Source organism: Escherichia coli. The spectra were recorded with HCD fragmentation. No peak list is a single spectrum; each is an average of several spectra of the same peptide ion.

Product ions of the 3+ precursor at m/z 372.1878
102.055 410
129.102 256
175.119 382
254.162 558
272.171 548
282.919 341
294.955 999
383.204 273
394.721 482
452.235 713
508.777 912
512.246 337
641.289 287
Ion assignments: 175.12 y1 +R | 272.17 y2 +P | 254.16 b2 +RP | 383.20 b3 +E | 512.25 b4 +E | 641.29 b5 +E | 102.06 immonium E
Top candidate: RPEEETTPR
Estimated probability: 99%
Also possible: nothing close
Modifications: none; Formula: C45H75N15O18; Calculated mass: 1113.5415 Da; Explained intensity: 43%; Bonds covered: 6 of 8